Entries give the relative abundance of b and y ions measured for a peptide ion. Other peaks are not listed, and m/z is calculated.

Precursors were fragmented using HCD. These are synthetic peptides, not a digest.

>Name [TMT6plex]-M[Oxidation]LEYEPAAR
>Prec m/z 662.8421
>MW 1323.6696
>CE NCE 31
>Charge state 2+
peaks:
175.12:350 (y1), 377.21:130 (b1), 414.25:1000 (y4)
490.29:50 (b2), 543.29:40 (y5), 619.33:150 (b3)
706.35:230 (y6), 782.40:80 (b4), 835.39:130 (y7)
911.44:540 (b5), 948.48:240 (y8), 1079.53:80 (b7)
1150.57:90 (b8)

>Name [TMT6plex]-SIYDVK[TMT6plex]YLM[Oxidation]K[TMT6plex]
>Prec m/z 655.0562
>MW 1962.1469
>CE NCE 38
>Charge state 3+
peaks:
317.20:482 (b1), 376.28:400 (y1), 430.29:329 (b2)
523.31:47 (y2), 578.86:24 (y5^2), 582.86:471 (b6^2)
593.35:165 (b3), 628.40:282 (y6^2), 636.40:129 (y3)
664.39:353 (b7^2), 685.91:71 (y7^2), 708.38:1000 (b4)
720.93:259 (b8^2), 767.44:24 (y8^2), 794.45:35 (b9^2)
799.46:35 (y4), 807.45:141 (b5), 823.98:12 (y9^2)
1587.89:59 (b9)

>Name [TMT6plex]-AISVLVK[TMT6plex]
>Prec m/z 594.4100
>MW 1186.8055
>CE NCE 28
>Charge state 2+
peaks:
301.21:1000 (b1), 376.28:930 (y1), 414.29:570 (b2)
475.34:500 (y2), 501.32:350 (b3), 588.43:290 (y3)
600.39:250 (b4), 687.50:110 (y4), 713.48:210 (b5)
774.53:330 (y5), 812.54:180 (b6), 887.61:220 (y6)

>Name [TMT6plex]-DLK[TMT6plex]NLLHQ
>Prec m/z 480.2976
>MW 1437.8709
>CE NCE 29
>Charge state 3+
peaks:
147.08:220 (y1), 284.14:250 (y2), 345.20:30 (b1)
397.22:10 (y3), 408.27:30 (b3^2), 465.29:260 (b4^2)
521.84:570 (b5^2), 578.38:1000 (b6^2), 646.91:150 (b7^2)
1155.75:10 (b6)

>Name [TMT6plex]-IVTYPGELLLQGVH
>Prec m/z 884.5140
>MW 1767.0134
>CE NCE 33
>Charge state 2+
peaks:
156.08:1000 (y1), 312.17:160 (y3), 343.25:300 (b1)
440.23:150 (y4), 442.32:350 (b2), 543.37:150 (b3)
706.43:490 (b4), 989.55:330 (b7), 1102.63:400 (b8)
1215.72:180 (b9), 1328.80:150 (b10)

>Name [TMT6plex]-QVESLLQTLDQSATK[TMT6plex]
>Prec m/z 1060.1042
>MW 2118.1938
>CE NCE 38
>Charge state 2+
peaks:
358.23:1000 (b1), 376.28:560 (y1), 457.30:440 (b2)
477.32:420 (y2), 548.36:280 (y3), 586.34:590 (b3)
635.39:310 (y4), 673.37:570 (b4), 763.45:460 (y5)
767.44:10 (y12^2), 786.46:550 (b5), 878.48:230 (y6)
899.54:380 (b6), 991.56:130 (y7), 1027.60:220 (b7)
1092.61:210 (y8), 1128.65:70 (b8), 1220.67:110 (y9)
1241.73:20 (b9), 1333.75:110 (y10), 1356.76:120 (b10)
1446.84:30 (y11), 1484.82:20 (b11), 1533.87:40 (y12)
1571.85:10 (b12), 1662.91:30 (y13), 1761.98:20 (y14)

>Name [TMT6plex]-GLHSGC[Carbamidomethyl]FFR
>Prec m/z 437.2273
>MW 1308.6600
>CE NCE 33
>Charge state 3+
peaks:
175.12:210 (y1), 269.17:600 (b3^2), 287.19:250 (b1)
312.69:200 (b4^2), 315.15:40 (y4^2), 322.19:100 (y2)
341.20:90 (b5^2), 400.28:1000 (b2), 421.21:100 (b6^2)
455.70:40 (y7^2), 469.26:130 (y3), 494.75:10 (b7^2)
537.33:70 (b3), 568.28:20 (b8^2), 629.29:90 (y4)
686.31:210 (y5), 773.34:300 (y6)

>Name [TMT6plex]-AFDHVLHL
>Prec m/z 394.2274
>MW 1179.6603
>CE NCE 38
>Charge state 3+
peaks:
132.10:90 (y1), 269.16:260 (y2), 301.21:230 (b1)
309.69:20 (y5^2), 350.68:460 (b4^2), 382.24:40 (y3)
400.22:30 (b5^2), 448.28:140 (b2), 481.31:10 (y4)
563.30:1000 (b3), 700.36:300 (b4), 799.43:50 (b5)
912.51:10 (b6)

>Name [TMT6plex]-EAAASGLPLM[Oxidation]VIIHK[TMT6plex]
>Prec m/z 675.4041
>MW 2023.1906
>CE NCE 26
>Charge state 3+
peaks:
257.17:270 (y2^2), 313.71:230 (y3^2), 359.21:30 (b1)
370.26:240 (y4^2), 376.28:420 (y1), 419.79:110 (y5^2)
430.25:40 (b2), 493.31:140 (y6^2), 501.29:40 (b3)
513.33:960 (y2), 572.32:70 (b4), 598.38:630 (y8^2)
626.42:710 (y3), 659.36:40 (b5), 683.43:50 (y10^2)
716.38:190 (b6), 726.94:30 (y11^2), 739.50:350 (y4)
762.46:20 (y12^2), 797.98:20 (y13^2), 824.97:130 (b14^2)
829.46:1000 (b7), 833.50:30 (y14^2), 838.57:140 (y5)
985.61:60 (y6), 1039.60:70 (b9), 1098.69:20 (y7)
1186.63:50 (b10), 1195.74:30 (y8), 1285.70:50 (b11)
1398.79:40 (b12), 1511.87:30 (b13)